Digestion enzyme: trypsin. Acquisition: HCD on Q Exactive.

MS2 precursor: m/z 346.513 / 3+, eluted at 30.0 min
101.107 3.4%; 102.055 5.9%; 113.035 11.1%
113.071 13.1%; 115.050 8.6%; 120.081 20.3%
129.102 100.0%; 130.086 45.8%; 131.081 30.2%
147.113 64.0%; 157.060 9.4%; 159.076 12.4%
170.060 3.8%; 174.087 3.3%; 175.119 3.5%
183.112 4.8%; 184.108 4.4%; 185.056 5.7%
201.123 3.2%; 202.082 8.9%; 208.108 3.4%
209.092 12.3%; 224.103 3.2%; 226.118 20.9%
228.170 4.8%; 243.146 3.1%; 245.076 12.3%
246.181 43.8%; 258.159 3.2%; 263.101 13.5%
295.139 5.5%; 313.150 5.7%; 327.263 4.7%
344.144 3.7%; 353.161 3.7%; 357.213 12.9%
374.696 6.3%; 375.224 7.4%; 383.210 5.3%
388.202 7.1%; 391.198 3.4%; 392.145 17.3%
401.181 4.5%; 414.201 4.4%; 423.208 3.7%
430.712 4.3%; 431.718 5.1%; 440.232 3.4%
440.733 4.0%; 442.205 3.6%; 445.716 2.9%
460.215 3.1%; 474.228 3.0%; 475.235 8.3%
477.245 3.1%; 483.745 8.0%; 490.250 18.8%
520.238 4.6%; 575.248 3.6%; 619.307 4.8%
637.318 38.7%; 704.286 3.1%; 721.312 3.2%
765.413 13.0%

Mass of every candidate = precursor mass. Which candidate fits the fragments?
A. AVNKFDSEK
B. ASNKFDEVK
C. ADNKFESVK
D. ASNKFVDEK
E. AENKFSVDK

ASNKFDEVK, candidate B.

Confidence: very strong, 99%
Interpreted peaks:
immonium K	101.107
immonium E	102.055
immonium F	120.081
y1-H2O	129.102
y1-NH3	130.086
a2	131.081
y1	147.113
b2	159.076
SN-CO internal	174.087
SN internal	202.082
y2-H2O	228.170
NK internal	243.146
DE internal	245.076
y2	246.181
FD internal	263.101
DEV internal	344.144
y3-H2O	357.213
y6-NH3²⁺	374.696
y3	375.224
y6²⁺	383.210
KFD internal	391.198
FDE internal	392.145
y7-NH3²⁺	431.718
y7²⁺	440.232
y8-NH3²⁺	475.235
SNKF internal	477.245
y8²⁺	483.745
y4	490.250
KFDE internal	520.238
y5-H2O	619.307
y5	637.318
y6	765.413